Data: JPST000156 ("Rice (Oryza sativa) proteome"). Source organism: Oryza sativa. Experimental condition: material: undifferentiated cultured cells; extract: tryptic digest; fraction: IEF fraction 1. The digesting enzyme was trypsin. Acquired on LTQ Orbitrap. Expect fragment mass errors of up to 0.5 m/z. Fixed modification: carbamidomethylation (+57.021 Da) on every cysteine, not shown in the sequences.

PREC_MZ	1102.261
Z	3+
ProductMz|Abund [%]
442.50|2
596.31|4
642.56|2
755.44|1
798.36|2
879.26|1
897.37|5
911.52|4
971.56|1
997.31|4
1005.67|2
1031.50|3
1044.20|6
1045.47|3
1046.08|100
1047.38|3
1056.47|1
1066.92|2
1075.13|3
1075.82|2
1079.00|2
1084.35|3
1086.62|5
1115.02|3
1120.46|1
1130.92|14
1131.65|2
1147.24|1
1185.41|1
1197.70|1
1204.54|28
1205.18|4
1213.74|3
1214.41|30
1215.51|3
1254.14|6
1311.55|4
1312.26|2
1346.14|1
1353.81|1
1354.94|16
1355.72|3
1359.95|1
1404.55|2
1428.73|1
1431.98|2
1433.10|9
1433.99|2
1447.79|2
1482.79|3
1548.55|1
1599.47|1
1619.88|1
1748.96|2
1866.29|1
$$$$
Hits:
- LVQVGVSDVFAVPGDFNLTLLDHLIAEPGLR, confident, 99%
Mods: none
Formula: C152H242N38O44
Backbone bonds with an ion: 10 of 30
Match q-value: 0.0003
Observed mass: 3303.761 Da
Stretches of unproven order: L1-V2, G5-V6, S7-D8, A11-V12, G14-D15, F16-R31
What each peak is: 911.52: y(16)^2, 997.31: y(18)^2, 1046.08: y(19)^2, 1130.92: y(21)^2, 1204.54: y(22)^2, 1254.14: y(23)^2, 1354.94: y(25)^2, 1433.10: y(27)^2, 1482.79: y(28)^2, 1031.50: y(29)^3, 596.31: b(6), 897.37: b(9), 1214.41: b(12), 1086.62: y(20)-H2O^2